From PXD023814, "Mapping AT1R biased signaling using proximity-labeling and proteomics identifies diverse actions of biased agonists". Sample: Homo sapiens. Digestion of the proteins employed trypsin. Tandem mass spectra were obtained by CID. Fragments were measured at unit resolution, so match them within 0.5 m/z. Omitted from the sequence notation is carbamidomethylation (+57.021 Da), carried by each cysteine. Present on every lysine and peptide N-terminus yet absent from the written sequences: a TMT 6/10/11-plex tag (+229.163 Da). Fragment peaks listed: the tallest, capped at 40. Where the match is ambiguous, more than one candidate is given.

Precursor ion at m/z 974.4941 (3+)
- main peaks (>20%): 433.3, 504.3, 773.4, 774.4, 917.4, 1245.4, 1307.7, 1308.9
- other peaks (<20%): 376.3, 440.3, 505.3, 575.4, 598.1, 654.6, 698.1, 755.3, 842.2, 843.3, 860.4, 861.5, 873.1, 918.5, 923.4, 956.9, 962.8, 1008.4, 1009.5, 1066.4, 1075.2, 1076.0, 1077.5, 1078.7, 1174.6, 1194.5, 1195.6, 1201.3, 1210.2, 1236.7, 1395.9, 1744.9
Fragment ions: 376.3 = y1 | 433.3 = y2 | 440.3 = b2 | 504.3 = y3 | 505.3 = y3+i | 575.4 = y4 | 698.1 = b12²⁺ | 755.3 = y13-H2O²⁺ or y6-H2O | 773.4 = y6 | 774.4 = y6+i | 860.4 = y7 | 861.5 = y7+i | 917.4 = y8 | 918.5 = y8+i | 923.4 = b16²⁺ | 1008.4 = b8 | 1009.5 = b8+i | 1066.4 = b19-H2O²⁺ or b19-NH3²⁺ | 1075.2 = b19²⁺ | 1077.5 = y9 | 1194.5 = b10 | 1195.6 = b10+i | 1245.4 = b23²⁺ | 1307.7 = b11
ID: PIGPDDAIDALSSDFTCGSPTAAGK [0.99]
Chemical formula: C120[13C]8H203N29[15N]2O44S; Bonds covered: 13 of 24; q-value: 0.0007; Source protein: Calpastatin (CAST, P20810); Protein's organism: Homo sapiens; Order taken from the database: P1-I2, G3-I8, D9-A10, S13-T16, P20-T21